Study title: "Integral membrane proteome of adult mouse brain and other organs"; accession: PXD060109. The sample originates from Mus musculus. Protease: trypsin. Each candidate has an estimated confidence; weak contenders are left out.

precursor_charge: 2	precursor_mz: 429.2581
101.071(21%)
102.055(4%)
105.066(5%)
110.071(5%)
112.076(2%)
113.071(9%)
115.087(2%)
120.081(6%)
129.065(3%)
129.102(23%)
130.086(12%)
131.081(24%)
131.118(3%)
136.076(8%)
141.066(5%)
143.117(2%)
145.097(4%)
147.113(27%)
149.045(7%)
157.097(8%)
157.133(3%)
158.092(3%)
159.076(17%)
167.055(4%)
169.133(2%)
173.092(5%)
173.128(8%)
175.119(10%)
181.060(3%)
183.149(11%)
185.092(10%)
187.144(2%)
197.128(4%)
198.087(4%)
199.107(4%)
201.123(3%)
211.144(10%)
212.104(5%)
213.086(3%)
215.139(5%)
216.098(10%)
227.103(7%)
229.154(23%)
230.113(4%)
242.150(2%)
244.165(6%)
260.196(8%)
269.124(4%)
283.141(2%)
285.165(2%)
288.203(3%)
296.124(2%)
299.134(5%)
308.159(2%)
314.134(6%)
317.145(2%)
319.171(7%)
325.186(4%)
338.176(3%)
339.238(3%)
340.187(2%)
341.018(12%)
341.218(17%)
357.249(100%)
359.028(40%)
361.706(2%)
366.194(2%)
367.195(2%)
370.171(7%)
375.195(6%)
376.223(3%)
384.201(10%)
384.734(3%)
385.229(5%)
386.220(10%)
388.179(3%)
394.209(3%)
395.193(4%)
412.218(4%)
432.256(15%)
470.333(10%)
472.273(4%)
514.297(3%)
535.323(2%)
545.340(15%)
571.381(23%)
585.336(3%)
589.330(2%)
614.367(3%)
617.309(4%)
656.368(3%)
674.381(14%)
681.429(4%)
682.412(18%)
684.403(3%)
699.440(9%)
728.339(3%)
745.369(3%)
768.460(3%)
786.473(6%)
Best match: ASQTIPLK, confident, 99%
Modifications: none | Chemical formula: C38H68N10O12 | Calculated mass: 856.5018 Da | Error: -0.2 ppm | Bond coverage: 7 of 7 | Neutral mass: 856.502 Da | Order taken from the database: none
Identified fragments: 357.249 (y3); 147.113 (y1); 131.081 (a2); 571.381 (y5); 129.102 (y1-H2O); 101.071 (immonium Q); 682.412 (y6-NH3); 341.218 (y6-H2O++); 159.076 (b2); 130.086 (y1-NH3); 470.333 (y4); 699.440 (y6); 260.196 (y2); 370.171 (b4-H2O); 786.473 (y7); 141.066 (b2-H2O); 385.229 (y7-NH3++); 299.134 (int SQT-H2O); 681.429 (y6-H2O); 269.124 (b3-H2O); 339.238 (y3-H2O); 384.734 (y7-H2O++); 768.460 (y7-H2O); 388.179 (b4); 317.145 (int SQT)
Likely co-fragmented peptide: SPEIISGR [z=2] - 175.119 (y1); 185.092 (b2); 314.134 (b3); 319.171 (y3); 432.256 (y4); 545.340 (y5); 674.381 (y6)